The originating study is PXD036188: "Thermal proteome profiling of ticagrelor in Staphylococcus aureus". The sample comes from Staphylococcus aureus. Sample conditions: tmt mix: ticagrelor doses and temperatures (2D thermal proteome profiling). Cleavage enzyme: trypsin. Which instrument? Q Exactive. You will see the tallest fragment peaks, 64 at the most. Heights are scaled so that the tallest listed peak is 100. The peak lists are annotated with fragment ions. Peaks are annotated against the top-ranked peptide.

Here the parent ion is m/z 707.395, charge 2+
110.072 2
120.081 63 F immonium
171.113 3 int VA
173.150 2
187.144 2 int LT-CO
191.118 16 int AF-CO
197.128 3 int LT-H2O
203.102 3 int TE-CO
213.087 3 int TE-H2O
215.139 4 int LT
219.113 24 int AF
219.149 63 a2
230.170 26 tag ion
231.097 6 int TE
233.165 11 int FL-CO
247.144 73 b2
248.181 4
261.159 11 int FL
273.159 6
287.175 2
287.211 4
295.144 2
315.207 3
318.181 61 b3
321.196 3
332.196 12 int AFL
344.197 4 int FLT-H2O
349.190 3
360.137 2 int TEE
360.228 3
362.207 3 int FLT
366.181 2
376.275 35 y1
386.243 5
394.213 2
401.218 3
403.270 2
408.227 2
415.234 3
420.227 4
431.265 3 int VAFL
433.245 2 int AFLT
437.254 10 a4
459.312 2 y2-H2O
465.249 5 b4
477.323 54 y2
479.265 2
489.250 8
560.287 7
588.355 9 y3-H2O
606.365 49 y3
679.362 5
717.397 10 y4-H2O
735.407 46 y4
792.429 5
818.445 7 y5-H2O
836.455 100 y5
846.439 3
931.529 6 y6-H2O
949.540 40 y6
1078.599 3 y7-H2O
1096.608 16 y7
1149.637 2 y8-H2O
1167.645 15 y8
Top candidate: FVAFLTEETK(tmt)
Probability: 99%
Molecular formula: C64[13C]4H105N12[15N]O19
Theoretical neutral mass: 1412.7754 Da
Share of listed intensity explained: 90%
Bond coverage: 8 of 9
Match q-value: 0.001
Protein: Threonine--tRNA ligase (thrS, P67584)
Location: 527-536
Species: Staphylococcus aureus
Measured neutral mass: 1412.775 Da
Residues the ladder does not order: F1-V2